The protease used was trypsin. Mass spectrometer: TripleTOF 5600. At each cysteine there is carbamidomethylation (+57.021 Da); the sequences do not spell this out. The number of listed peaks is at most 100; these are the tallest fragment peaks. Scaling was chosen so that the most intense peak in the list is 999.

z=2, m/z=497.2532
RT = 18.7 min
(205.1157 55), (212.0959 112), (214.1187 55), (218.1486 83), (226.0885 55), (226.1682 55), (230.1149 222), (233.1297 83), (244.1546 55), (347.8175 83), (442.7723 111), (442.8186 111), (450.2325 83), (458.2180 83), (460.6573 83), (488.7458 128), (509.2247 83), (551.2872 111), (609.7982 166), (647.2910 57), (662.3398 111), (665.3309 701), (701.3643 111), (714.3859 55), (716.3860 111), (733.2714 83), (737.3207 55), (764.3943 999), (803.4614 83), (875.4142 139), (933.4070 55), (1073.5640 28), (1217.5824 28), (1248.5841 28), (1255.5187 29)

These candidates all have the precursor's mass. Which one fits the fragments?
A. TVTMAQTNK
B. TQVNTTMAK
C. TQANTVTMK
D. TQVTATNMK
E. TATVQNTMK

Option B, TQVNTTMAK. Matched ions (b and y): 0 for A, 6 for B, 2 for C, 3 for D and 0 for E.

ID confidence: very strong
Marked peaks: 214.12 = internal VN | 218.15 = y2 | 230.11 = b2 | 450.23 = y4 | 488.75 = prec-NH3^2 | 551.29 = y5 | 665.33 = y6 | 764.39 = y7 | 875.41 = y8-NH3